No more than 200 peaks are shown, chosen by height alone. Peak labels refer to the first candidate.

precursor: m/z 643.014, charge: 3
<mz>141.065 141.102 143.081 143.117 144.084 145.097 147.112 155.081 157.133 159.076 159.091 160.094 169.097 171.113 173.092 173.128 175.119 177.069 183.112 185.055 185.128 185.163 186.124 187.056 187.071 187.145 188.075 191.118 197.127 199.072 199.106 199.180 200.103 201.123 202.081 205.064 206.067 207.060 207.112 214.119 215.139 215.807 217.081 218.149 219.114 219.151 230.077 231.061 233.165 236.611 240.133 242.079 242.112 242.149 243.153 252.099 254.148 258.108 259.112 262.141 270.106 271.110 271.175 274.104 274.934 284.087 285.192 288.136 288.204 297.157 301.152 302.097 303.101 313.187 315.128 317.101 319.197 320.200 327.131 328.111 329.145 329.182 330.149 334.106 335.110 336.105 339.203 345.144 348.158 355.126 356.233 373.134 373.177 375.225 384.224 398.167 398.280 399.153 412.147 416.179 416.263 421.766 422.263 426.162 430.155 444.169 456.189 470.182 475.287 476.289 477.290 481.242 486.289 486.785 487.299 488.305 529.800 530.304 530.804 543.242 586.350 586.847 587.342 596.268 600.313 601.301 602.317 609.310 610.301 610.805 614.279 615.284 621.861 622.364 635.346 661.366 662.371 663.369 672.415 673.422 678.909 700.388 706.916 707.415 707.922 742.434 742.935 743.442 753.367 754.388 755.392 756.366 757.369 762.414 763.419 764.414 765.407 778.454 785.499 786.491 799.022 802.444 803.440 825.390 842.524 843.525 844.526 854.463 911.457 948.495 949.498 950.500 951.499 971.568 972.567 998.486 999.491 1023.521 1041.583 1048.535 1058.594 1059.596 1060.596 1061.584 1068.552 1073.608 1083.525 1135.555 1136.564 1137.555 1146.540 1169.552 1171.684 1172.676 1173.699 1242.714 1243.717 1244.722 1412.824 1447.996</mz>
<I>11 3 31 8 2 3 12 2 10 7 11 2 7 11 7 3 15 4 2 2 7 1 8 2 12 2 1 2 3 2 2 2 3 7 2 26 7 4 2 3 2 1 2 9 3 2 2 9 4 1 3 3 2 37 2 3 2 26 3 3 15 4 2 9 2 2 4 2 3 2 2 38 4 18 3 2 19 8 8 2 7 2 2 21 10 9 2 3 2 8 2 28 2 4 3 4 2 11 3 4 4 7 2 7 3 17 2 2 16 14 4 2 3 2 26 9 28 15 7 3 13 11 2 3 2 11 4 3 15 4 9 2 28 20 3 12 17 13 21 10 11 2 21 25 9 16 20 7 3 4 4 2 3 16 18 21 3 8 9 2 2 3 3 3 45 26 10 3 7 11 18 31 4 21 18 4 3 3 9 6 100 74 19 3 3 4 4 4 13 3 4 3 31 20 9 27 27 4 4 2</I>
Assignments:
ion	m/z
b2	143.081
internal GL-CO	143.117
b2 isotope	144.084
internal LA-CO	157.133
internal AD-CO	159.076
internal GL	171.113
internal IS-CO	173.128
y1	175.119
internal IS-H2O	183.112
internal LA	185.128
internal AD	187.071
internal AD isotope	188.075
internal SE-H2O	199.072
internal AQ	200.103
internal IS	201.123
internal SE	217.081
internal DD	231.061
internal QI	242.149
internal QI isotope	243.153
b3	258.108
b3 isotope	259.112
y2-NH3	271.175
internal SEG	274.104
y2	288.204
internal ADD	302.097
internal ADD isotope	303.101
internal AQI	313.187
internal DAAG	315.128
b4-H2O	355.126
b4	373.134
a5	416.179
y3	416.263
y7++	421.766
y7++ isotope	422.263
b5-H2O	426.162
b5	444.169
y8++	486.289
y4	487.299
y4 isotope	488.305
y9++	529.800
y9++ isotope	530.304
y9++ 2nd isotope	530.804
y10++	586.350
y10++ isotope	586.847
y11++	621.861
y11++ isotope	622.364
y5	672.415
y5 isotope	673.422
y13++	706.916
y13++ isotope	707.415
y13++ 2nd isotope	707.922
y14++	742.434
y14++ isotope	742.935
y14++ 2nd isotope	743.442
y6	785.499
y7	842.524
y7 isotope	843.525
y7 2nd isotope	844.526
y8	971.568
y8 isotope	972.567
y9-NH3	1041.583
y9	1058.594
y9 isotope	1059.596
y9 2nd isotope	1060.596
y10	1171.684
y11	1242.714
y11 isotope	1243.717
y11 2nd isotope	1244.722
y13	1412.824
Match: AADDAAGLAISEGLK(cam)AQIR
Certainty: 90%
Formula: C81H139N25O29
Calculated monoisotopic mass: 1926.0171 Da
Share of listed intensity explained: 59%
Measured neutral mass: 1926.020 Da

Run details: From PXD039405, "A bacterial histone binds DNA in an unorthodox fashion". Experimental condition: organism: Bdellovibrio bacteriovorus; material: cells; extract: whole cell extract; method: Q Exactive, HCD, 120 min gradient. Digestion was done with trypsin. Fragmentation technique: HCD.